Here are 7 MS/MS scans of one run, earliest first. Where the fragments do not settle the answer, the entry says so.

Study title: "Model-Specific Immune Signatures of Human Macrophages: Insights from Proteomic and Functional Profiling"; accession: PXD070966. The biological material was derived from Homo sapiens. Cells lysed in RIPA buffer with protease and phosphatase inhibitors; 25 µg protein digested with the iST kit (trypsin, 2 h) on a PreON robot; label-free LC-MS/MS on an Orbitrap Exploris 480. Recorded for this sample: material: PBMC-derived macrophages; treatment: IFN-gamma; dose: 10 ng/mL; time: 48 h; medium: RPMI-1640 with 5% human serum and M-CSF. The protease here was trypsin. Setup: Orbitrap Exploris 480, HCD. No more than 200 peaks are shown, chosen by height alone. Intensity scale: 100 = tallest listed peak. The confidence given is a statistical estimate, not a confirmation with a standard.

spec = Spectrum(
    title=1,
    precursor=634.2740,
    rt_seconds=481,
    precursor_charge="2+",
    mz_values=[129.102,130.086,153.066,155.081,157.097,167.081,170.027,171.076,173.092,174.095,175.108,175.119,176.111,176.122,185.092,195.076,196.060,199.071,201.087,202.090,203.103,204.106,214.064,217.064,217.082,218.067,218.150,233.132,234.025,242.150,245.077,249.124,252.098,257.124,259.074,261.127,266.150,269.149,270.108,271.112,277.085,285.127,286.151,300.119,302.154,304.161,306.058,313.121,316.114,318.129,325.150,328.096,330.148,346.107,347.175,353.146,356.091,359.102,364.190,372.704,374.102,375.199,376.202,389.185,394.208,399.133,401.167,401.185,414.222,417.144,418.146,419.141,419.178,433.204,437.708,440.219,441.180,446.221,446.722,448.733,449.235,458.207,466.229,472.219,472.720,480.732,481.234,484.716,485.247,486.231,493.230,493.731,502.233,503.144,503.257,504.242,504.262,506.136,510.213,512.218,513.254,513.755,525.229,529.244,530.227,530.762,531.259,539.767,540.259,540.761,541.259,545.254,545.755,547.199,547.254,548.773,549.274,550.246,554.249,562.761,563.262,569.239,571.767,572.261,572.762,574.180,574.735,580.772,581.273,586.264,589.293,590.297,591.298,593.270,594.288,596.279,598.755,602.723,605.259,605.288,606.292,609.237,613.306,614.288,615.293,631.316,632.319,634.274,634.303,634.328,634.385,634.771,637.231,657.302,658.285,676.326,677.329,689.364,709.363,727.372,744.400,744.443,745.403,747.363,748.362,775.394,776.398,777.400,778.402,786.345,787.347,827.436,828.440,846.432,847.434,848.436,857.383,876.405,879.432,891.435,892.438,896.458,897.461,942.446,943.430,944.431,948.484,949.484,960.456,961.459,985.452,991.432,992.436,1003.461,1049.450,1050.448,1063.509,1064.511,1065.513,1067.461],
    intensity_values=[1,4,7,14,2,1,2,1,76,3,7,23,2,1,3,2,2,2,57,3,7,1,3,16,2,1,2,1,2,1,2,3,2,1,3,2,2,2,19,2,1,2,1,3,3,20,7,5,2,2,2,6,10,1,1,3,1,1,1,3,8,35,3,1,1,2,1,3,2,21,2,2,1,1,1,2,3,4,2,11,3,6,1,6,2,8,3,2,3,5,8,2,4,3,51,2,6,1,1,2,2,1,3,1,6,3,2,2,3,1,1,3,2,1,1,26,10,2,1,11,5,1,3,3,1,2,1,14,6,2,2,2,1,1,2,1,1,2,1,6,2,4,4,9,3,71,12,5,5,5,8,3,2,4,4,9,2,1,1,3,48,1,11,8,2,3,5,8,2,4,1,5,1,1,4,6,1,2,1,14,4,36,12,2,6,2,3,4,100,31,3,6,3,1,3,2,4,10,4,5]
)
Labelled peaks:
m/z 175.119: y1 +R
m/z 304.161: y2 +E
m/z 375.199: y3 +A
m/z 503.257: y4 +Q
m/z 631.316: y5 +Q
m/z 744.400: y6 +L
m/z 372.704: y6++
m/z 1067.461: y8 +C[+57.0215]M[+31.9898]
m/z 598.755: y9++ +E
m/z 201.087: b2 +AE
m/z 637.231: b5 +C[+57.0215]M[+31.9898]L
m/z 286.151: y2-H2O
m/z 485.247: y4-H2O
m/z 486.231: y4-NH3
m/z 613.306: y5-H2O
m/z 614.288: y5-NH3
m/z 727.372: y6-NH3
m/z 364.190: y6-NH3++
m/z 1049.450: y8-H2O
m/z 525.229: y8-H2O++
m/z 506.136: b4-H2O
m/z 173.092: a2
m/z 609.237: a5
m/z 634.274: precursor++
m/z 242.150: internal LQ
m/z 257.124: internal QQ
m/z 174.095: a2 13C
m/z 176.122: y1 13C
m/z 202.090: b2 13C
m/z 376.202: y3 13C
m/z 504.262: y4 13C
m/z 615.293: y5-NH3 13C
m/z 632.319: y5 13C
m/z 745.403: y6 13C
m/z 1050.448: y8-H2O 13C
Hits:
1. AEC[+57.0215]M[+31.9898]LQQAER (confidence 90%)
Formula: C48H82N16O20S2
Calculated monoisotopic mass: 1266.5333 Da
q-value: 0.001

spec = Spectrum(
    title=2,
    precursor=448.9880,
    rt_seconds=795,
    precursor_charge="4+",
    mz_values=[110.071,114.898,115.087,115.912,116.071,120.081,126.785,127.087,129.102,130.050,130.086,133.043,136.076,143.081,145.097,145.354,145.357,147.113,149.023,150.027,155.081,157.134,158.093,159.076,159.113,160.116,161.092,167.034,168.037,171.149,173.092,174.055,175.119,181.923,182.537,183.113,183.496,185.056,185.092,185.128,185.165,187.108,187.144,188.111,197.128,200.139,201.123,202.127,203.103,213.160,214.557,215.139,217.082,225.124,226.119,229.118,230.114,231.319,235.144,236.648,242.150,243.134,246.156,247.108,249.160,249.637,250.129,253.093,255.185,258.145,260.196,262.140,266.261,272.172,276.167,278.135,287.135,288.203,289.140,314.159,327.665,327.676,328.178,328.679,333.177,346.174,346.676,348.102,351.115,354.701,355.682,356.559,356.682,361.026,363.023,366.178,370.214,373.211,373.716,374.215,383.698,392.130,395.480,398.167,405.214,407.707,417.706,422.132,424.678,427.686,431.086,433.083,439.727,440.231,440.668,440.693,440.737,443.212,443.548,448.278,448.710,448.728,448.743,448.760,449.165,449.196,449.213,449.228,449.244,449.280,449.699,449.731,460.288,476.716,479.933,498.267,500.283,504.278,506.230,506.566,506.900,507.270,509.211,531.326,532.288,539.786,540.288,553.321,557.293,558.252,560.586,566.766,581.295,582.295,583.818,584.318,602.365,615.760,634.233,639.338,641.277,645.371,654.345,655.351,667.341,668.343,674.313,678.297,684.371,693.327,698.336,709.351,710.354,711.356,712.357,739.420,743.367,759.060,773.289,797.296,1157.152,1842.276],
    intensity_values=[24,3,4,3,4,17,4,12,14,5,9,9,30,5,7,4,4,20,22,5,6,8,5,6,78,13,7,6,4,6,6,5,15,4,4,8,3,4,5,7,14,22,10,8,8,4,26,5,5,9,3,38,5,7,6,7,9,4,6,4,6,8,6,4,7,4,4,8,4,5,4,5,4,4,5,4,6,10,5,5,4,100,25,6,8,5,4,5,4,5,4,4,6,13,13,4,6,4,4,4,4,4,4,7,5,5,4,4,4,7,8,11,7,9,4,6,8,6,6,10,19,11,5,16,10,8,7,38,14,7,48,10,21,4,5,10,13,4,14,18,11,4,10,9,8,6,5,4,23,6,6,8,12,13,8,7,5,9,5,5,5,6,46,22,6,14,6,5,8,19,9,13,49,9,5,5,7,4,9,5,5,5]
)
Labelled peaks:
m/z 175.119: y1 +R
m/z 288.203: y2 +L
m/z 602.365: y4 +EK[+57.0215]
m/z 739.420: y5 +H
m/z 370.214: y5++
m/z 583.818: y9++
m/z 507.270: y12+++ +PQQ
m/z 173.092: b2 +TA
m/z 158.093: y1-NH3
m/z 539.786: y8-NH3++
m/z 639.338: y10-NH3++
m/z 155.081: b2-H2O
m/z 145.097: a2
m/z 110.071: H immonium
m/z 540.288: y8-NH3++ 13C
m/z 584.318: y9++ 13C
Hits:
1. TATPQQAQEVHEK[+57.0215]LR (confidence 35%)

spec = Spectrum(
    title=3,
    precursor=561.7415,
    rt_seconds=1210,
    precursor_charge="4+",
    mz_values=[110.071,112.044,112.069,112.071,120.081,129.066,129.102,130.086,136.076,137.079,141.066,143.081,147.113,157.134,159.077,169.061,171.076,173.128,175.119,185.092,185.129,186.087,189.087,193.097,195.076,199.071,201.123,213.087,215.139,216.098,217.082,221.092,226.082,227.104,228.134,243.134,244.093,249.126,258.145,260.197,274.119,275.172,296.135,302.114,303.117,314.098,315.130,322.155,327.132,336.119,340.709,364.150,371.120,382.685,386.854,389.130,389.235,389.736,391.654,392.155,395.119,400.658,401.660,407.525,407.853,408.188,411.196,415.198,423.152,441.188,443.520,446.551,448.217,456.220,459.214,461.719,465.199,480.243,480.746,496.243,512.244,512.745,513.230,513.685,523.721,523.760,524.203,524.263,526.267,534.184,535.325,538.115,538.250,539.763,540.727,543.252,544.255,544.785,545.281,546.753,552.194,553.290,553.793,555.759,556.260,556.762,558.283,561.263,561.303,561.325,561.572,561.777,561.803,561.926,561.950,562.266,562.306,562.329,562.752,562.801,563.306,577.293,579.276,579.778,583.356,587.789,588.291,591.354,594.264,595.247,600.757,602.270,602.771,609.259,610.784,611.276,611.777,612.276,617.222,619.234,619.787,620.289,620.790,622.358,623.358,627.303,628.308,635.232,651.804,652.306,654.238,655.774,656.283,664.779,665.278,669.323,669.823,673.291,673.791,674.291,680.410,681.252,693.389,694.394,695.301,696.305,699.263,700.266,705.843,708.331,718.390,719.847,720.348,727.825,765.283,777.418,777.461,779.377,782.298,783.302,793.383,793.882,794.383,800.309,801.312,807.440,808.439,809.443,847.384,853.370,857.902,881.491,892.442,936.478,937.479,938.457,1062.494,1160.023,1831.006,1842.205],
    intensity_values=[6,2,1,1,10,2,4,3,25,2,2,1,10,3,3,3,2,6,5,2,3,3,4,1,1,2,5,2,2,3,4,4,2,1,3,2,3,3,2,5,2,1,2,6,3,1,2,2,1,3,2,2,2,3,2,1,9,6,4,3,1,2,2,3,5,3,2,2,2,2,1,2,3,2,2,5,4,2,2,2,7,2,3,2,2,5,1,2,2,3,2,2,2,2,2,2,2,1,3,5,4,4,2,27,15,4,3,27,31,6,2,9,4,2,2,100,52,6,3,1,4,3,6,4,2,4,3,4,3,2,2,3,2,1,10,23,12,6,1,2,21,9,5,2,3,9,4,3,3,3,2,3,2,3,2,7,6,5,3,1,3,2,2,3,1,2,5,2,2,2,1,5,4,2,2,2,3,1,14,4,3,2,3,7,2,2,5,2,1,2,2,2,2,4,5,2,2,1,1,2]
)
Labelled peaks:
m/z 175.119: y1 +R
m/z 159.077: y3+++ +HM[+31.9898]
m/z 609.259: y10++
m/z 673.291: y11++ +Q
m/z 221.092: b2 +YG
m/z 336.119: b3 +D
m/z 423.152: b4 +S
m/z 552.194: b5 +E
m/z 699.263: b6 +F
m/z 800.309: b7 +T
m/z 664.779: y11-NH3++
m/z 534.184: b5-H2O
m/z 681.252: b6-H2O
m/z 782.298: b7-H2O
m/z 193.097: a2
m/z 524.203: a5
m/z 296.135: internal TGH
m/z 364.150: internal SEF
m/z 389.130: internal GDSE
m/z 465.199: internal SEFT
m/z 110.071: H immonium
m/z 120.081: F immonium
m/z 136.076: Y immonium
m/z 137.079: Y immonium 13C
m/z 665.278: y11-NH3++ 13C
m/z 673.791: y11++ 13C
m/z 674.291: y11++ 13C2
m/z 700.266: b6 13C
m/z 783.302: b7-H2O 13C
m/z 801.312: b7 13C
Hits:
1. YGDSEFTVQSTTGHC[+57.0215]VHM[+31.9898]R (confidence 85%)
Formula: C92H138N28O34S2
Calculated monoisotopic mass: 2242.9372 Da
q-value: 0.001

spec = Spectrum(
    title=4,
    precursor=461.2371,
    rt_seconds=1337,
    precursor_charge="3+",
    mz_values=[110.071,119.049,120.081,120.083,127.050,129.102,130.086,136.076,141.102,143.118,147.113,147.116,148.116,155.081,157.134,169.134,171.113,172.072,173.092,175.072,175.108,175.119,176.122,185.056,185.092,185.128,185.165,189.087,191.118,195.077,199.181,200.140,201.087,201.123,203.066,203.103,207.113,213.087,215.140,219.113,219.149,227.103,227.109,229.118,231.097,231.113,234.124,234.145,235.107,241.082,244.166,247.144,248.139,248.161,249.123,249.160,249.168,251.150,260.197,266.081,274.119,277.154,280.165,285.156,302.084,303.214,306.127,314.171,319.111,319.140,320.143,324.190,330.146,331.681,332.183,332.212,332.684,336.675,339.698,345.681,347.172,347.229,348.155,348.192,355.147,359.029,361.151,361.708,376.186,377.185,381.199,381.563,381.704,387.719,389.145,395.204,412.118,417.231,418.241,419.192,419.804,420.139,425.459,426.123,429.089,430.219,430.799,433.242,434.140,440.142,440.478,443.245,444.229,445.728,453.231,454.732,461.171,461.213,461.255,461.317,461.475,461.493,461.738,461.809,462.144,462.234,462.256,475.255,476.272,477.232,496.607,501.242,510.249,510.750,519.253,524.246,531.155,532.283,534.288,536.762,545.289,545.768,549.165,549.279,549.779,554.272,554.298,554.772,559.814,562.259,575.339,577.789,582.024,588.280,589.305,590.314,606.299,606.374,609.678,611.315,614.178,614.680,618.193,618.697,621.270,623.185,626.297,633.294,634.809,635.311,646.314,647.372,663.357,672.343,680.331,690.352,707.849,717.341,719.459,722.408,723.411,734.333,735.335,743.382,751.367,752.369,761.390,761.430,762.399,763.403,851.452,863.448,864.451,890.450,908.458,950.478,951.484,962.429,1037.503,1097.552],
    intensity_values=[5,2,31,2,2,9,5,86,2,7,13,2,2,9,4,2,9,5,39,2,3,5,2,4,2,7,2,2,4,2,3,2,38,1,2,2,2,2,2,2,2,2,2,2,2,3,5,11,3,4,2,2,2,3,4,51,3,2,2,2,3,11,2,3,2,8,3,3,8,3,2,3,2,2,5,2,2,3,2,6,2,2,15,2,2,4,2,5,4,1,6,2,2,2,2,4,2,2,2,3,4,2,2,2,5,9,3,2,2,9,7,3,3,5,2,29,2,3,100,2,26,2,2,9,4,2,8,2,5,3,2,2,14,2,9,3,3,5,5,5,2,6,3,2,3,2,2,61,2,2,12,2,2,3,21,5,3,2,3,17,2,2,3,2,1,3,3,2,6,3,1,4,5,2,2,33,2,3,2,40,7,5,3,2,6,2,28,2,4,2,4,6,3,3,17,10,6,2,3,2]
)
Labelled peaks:
m/z 147.113: y1 +K
m/z 234.145: y2 +S
m/z 534.288: y4 +K[+57.0215]D
m/z 647.372: y5 +I
m/z 324.190: y5++
m/z 863.448: y7 +TD
m/z 950.478: y8 +S
m/z 1097.552: y9 +F
m/z 549.279: y9++
m/z 606.299: y10++ +N
m/z 634.809: y11++ +G
m/z 171.113: b2 +IG
m/z 285.156: b3 +N
m/z 519.253: b5 +FS
m/z 129.102: y1-H2O
m/z 130.086: y1-NH3
m/z 626.297: y11-NH3++
m/z 501.242: b5-H2O
m/z 143.118: a2
m/z 120.081: F immonium
m/z 148.116: y1 13C
m/z 549.779: y9++ 13C
m/z 635.311: y11++ 13C
m/z 864.451: y7 13C
m/z 951.484: y8 13C
Hits:
1. IGNFSTDIK[+57.0215]DSK (confidence 40%)

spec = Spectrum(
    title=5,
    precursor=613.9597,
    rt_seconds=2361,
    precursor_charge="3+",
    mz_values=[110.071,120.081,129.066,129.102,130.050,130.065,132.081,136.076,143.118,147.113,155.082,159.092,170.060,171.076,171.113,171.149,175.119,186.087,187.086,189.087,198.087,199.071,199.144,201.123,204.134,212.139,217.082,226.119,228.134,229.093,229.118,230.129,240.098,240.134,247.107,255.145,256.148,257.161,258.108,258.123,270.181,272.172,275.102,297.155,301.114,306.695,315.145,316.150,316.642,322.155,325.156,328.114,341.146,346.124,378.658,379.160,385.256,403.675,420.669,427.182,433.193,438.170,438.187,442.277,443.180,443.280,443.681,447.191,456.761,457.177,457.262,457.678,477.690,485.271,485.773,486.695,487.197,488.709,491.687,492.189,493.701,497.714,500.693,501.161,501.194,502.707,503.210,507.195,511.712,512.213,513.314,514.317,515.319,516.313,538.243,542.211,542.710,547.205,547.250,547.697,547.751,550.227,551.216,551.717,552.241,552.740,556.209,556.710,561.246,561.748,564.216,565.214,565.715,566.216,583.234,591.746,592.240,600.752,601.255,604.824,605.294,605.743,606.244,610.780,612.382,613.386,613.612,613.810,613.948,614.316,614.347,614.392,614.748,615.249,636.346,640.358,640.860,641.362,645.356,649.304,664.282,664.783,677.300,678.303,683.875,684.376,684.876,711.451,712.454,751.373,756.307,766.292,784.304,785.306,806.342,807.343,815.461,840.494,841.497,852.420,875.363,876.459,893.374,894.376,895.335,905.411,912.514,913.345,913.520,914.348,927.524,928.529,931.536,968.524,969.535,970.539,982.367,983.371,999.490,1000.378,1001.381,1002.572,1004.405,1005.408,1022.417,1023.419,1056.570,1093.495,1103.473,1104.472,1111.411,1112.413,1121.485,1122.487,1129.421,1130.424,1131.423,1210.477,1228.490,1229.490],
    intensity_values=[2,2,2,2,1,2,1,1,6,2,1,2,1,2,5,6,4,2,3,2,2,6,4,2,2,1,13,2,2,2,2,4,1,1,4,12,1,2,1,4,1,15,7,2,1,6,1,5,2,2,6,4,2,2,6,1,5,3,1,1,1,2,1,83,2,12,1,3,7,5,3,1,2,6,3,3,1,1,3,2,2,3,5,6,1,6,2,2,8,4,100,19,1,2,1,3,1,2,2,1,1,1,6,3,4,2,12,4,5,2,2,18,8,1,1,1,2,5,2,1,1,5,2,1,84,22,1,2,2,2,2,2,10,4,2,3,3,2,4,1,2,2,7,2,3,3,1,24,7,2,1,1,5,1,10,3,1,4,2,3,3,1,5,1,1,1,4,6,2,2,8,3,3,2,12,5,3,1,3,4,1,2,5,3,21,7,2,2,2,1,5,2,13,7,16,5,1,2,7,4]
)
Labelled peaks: none
Hits: unidentified

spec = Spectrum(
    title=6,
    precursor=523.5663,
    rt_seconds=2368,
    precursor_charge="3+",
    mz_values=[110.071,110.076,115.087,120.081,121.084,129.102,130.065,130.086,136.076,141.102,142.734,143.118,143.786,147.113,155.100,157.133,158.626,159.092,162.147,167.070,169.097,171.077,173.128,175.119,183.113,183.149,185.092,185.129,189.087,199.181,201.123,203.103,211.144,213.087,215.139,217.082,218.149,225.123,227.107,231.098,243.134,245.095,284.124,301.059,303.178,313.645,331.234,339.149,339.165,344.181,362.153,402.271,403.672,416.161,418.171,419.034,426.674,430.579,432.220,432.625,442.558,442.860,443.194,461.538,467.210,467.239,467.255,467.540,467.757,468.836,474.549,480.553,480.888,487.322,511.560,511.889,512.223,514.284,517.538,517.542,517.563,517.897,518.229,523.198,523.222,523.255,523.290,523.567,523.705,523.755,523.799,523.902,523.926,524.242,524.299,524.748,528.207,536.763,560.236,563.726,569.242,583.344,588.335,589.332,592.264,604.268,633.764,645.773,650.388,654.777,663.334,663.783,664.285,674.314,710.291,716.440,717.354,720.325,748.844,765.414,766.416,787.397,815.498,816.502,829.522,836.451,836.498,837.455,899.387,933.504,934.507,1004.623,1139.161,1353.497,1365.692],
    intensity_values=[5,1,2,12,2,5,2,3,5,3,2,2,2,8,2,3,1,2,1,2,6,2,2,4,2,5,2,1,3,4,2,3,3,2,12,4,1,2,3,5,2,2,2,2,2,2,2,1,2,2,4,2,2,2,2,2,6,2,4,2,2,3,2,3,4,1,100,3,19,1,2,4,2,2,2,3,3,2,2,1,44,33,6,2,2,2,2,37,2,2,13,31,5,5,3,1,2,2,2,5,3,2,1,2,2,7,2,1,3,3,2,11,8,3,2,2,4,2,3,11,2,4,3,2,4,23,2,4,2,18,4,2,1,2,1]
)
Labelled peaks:
m/z 175.119: y1 +R
m/z 303.178: y3 +GA
m/z 432.220: y4 +E
m/z 604.268: y6 +GD
m/z 717.354: y7 +L
m/z 528.207: y10++ +GNE[+37.9469]
m/z 563.726: y11++ +A
m/z 663.783: y13++ +SL
m/z 442.860: y13+++
m/z 720.325: y14++ +L
m/z 480.553: y14+++
m/z 243.134: b2 +EL
m/z 514.284: b5 +SLA
m/z 654.777: y13-H2O++
m/z 225.123: b2-H2O
m/z 215.139: a2
m/z 517.563: precursor-H2O+++
m/z 523.567: precursor+++
m/z 443.194: y13+++ 13C
m/z 480.888: y14+++ 13C
m/z 517.897: precursor-H2O+++ 13C
m/z 518.229: precursor-H2O+++ 13C2
m/z 664.285: y13++ 13C
Hits:
1. ELSLAGNELGDEGAR plus a calcium ion in place of two protons (+37.947 Da), site not determined (confidence 75%)

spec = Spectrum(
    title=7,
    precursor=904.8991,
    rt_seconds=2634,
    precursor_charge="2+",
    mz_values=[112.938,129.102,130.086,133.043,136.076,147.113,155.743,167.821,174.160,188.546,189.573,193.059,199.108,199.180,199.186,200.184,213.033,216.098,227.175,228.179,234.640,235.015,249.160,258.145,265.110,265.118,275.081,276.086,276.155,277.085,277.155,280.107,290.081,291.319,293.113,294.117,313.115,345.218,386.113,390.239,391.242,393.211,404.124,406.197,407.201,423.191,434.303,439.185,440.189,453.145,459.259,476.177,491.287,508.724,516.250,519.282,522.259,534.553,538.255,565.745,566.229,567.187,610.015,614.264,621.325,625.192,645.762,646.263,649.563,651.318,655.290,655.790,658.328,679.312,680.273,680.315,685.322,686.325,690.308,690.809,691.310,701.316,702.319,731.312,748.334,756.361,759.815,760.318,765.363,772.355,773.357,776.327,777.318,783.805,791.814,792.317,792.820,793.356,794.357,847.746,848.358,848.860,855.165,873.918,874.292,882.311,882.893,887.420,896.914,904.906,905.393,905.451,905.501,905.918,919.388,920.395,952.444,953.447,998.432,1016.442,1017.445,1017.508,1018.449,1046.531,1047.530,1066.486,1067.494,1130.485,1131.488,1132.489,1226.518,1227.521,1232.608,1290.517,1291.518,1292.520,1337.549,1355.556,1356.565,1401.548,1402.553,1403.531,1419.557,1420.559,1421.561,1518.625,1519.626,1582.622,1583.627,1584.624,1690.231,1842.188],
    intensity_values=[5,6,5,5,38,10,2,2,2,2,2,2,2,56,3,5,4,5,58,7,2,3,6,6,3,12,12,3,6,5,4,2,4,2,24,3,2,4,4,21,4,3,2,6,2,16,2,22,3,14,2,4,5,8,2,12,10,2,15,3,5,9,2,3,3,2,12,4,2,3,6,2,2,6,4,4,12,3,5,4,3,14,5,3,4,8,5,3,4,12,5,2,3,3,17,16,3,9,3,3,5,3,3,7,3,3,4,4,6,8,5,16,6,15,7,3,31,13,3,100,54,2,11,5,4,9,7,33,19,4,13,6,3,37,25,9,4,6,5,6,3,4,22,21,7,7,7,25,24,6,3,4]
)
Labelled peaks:
m/z 147.113: y1 +K
m/z 276.155: y2 +E
m/z 439.185: y3 +M[+31.9898]
m/z 538.255: y4 +V
m/z 701.316: y5 +Y
m/z 772.355: y6 +A
m/z 919.388: y7 +M[+15.9949]
m/z 1016.442: y8 +P
m/z 508.724: y8++
m/z 1130.485: y9 +N
m/z 565.745: y9++
m/z 1290.517: y10 +C[+57.0215]
m/z 645.762: y10++
m/z 1419.557: y11 +E
m/z 1582.622: y12 +Y
m/z 791.814: y12++
m/z 848.358: y13++ +L
m/z 227.175: b2 +LL
m/z 390.239: b3 +Y
m/z 519.282: b4 +E
m/z 679.312: b5 +C[+57.0215]
m/z 793.356: b6 +N
m/z 129.102: y1-H2O
m/z 130.086: y1-NH3
m/z 258.145: y2-H2O
m/z 952.444: y8-CH4SO
m/z 998.432: y8-H2O
m/z 1066.486: y9-CH4SO
m/z 1226.518: y10-CH4SO
m/z 1355.556: y11-CH4SO
m/z 1401.548: y11-H2O
m/z 1518.625: y12-CH4SO
m/z 759.815: y12-CH4SO++
m/z 776.327: b6-NH3
m/z 199.180: a2
m/z 491.287: a4
m/z 651.318: a5
m/z 765.363: a6
m/z 249.160: internal LY-CO
m/z 265.118: internal YE-CO
m/z 275.081: internal C[+57.0215]N
m/z 277.155: internal LY
m/z 290.081: internal EC[+57.0215]
m/z 293.113: internal YE
m/z 386.113: internal EC[+57.0215]N-H2O
m/z 404.124: internal EC[+57.0215]N
m/z 406.197: internal LYE
m/z 453.145: internal YEC[+57.0215]
m/z 566.229: internal LYEC[+57.0215]
m/z 567.187: internal YEC[+57.0215]N
m/z 133.043: C(cam) immonium
m/z 136.076: Y immonium
m/z 200.184: a2 13C
m/z 228.179: b2 13C
m/z 276.086: internal C[+57.0215]N 13C
m/z 294.117: internal YE 13C
m/z 391.242: b3 13C
m/z 407.201: internal LYE 13C
m/z 440.189: y3 13C
m/z 646.263: y10++ 13C
m/z 680.315: b5 13C
m/z 702.319: y5 13C
m/z 760.318: y12-CH4SO++ 13C
m/z 773.357: y6 13C
m/z 792.317: y12++ 13C
m/z 792.820: y12++ 13C2
m/z 794.357: b6 13C
m/z 848.860: y13++ 13C
m/z 920.395: y7 13C
m/z 953.447: y8-CH4SO 13C
m/z 1017.445: y8 13C
m/z 1018.449: y8 13C2
m/z 1067.494: y9-CH4SO 13C
m/z 1131.488: y9 13C
m/z 1132.489: y9 13C2
m/z 1227.521: y10-CH4SO 13C
m/z 1291.518: y10 13C
m/z 1292.520: y10 13C2
m/z 1356.565: y11-CH4SO 13C
m/z 1402.553: y11-H2O 13C
m/z 1420.559: y11 13C
m/z 1421.561: y11 13C2
m/z 1519.626: y12-CH4SO 13C
m/z 1583.627: y12 13C
m/z 1584.624: y12 13C2
Hits:
1. LLYEC[+57.0215]NPM[+15.9949]AYVM[+31.9898]EK (confidence 90%)
Formula: C78H121N17O26S3
Calculated monoisotopic mass: 1807.7831 Da
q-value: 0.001